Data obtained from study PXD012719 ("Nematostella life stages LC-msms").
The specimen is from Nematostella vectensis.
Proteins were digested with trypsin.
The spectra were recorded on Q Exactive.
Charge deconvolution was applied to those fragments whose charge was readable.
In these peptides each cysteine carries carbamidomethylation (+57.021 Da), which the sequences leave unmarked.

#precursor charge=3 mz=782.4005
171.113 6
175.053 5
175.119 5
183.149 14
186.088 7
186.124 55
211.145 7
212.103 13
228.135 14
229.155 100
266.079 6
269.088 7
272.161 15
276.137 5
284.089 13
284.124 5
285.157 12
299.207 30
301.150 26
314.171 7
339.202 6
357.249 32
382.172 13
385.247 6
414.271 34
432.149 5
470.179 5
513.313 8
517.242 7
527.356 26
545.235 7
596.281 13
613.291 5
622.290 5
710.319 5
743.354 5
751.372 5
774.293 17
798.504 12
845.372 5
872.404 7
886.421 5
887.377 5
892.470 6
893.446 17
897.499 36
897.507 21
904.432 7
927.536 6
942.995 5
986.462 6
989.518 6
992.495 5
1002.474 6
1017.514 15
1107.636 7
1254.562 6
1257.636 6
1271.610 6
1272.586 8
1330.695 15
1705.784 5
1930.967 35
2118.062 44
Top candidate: GGIGNYNPFHDVFETGIIGKPI
How sure: 90%
Molecular formula: C109H161N27O31; Calculated monoisotopic mass: 2344.1852 Da; Precursor mass error: -2.3 ppm; Source protein: Microbial-type PARG catalytic domain-containing protein (NEMVEDRAFT_v1g209524, A7SB20); Position in protein: 305-326; Organism: Nematostella vectensis; Precursor neutral mass: 2344.180 Da; Order taken from the database: G1-I3, N5-Y6, N7-F13, T15-G16, P21-I22
Interpreted peaks: 229.155: y2, 2118.062: y19, 414.271: y4, 357.249: y3, 299.207: IGK internal, 527.356: y5, 272.161: TGI internal, 228.135: b3, 382.172: b5-NH3, 596.281: PFHDV internal, 798.504: y8, 285.157: b4, 545.235: b6-NH3, 211.145: y2-H2O, 892.470: y16^2, 927.536: y9, 986.462: b19-NH3^2, 1254.562: b12-NH3, 385.247: TGII internal, 1705.784: b16, 743.354: PFHDVF internal